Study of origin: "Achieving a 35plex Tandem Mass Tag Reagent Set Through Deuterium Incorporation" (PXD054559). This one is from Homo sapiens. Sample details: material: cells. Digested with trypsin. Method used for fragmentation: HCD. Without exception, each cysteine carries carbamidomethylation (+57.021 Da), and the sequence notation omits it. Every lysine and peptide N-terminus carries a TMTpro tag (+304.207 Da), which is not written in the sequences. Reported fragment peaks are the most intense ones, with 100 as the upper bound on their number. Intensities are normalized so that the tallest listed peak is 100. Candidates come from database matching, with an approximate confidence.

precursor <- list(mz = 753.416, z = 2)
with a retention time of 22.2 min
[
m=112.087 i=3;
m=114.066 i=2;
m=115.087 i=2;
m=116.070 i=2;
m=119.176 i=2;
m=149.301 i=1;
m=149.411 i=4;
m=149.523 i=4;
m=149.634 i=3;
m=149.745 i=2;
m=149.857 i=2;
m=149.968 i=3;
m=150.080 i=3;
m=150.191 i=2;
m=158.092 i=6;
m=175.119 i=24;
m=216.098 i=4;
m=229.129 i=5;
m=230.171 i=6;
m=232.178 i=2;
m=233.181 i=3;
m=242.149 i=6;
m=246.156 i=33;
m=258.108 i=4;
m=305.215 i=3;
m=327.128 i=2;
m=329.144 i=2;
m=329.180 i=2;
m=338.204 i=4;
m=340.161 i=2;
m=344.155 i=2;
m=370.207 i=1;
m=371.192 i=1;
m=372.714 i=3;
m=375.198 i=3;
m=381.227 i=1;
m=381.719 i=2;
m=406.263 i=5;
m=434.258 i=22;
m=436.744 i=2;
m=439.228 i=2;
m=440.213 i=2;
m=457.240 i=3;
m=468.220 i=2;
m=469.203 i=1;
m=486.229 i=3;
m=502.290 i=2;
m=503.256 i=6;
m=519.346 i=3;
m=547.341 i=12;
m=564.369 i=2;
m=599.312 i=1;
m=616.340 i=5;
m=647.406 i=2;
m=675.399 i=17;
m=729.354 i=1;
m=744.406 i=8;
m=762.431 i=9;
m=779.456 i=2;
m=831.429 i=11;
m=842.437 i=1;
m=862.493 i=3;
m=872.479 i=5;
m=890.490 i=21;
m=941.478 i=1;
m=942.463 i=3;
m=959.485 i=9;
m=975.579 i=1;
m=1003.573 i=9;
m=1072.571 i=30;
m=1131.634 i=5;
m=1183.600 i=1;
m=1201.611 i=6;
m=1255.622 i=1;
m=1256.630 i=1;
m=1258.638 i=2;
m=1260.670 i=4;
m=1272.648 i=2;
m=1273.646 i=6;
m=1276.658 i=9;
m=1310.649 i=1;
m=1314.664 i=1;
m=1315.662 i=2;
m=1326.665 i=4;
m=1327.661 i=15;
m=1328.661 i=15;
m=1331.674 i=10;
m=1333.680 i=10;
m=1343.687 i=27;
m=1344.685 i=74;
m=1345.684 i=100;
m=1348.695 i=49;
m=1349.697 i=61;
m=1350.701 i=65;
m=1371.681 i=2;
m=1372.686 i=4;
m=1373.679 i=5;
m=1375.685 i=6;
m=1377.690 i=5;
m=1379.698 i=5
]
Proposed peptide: ELQSQIQEAR, secure, 99%
Modified residues: only the fixed ones | Chemical formula: C57[13C]7H109N17[15N]2O22 | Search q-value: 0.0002 | From protein: Dolichol-phosphate mannosyltransferase subunit 3 (DPM3, Q9P2X0) | Residues whose order the peaks leave open: none
Annotated peaks:
246.16,y2
1072.57,y9
175.12,y1
434.26,b1
890.49,b5
675.40,b3
547.34,b2
831.43,y7
1003.57,b6
959.49,y8
762.43,b4
744.41,y6
158.09,y1-17
503.26,y4
229.13,y2-17
406.26,a1
616.34,y5
872.48,b5-18
1131.63,b7
1260.67,b8
375.20,y3
305.22,whole tag
486.23,y4-17
457.24,int(LQSQ)
942.46,y8-17
862.49,a5
112.09,R-17 immonium
519.35,a2
647.41,a3
329.18,int(LQS)
344.16,int(QSQ)
329.14,int(QEA)
599.31,y5-17
975.58,a6
371.19,int(IQE)
941.48,y8-18
370.21,int(QIQ)